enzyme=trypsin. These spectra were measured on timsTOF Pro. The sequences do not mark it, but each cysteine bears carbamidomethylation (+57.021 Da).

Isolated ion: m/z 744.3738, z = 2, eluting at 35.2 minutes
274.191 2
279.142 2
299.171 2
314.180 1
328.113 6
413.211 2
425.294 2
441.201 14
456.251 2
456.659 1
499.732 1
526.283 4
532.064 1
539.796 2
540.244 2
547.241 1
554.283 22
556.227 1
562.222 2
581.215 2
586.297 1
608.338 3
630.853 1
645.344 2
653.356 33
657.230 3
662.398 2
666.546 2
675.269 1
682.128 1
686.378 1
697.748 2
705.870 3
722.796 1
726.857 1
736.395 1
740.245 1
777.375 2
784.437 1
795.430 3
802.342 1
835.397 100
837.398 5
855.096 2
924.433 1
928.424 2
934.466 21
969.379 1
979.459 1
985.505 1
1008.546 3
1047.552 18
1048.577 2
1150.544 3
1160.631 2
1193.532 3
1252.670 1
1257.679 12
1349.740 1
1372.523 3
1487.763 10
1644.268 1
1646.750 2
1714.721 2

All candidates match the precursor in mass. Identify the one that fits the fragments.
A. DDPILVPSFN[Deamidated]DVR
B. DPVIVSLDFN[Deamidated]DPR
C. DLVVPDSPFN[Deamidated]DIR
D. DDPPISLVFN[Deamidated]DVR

Answer: A
Ion types: b and y; matched: 10 for A, 0 for B, 0 for C and 4 for D.

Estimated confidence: 0.85
Interpreted peaks: 835.397 y7, 653.356 b6, 554.283 b5, 934.466 y8, 1047.552 y9, 441.201 b4, 1257.679 y11, 328.113 b3, 274.191 y2, 1160.631 y10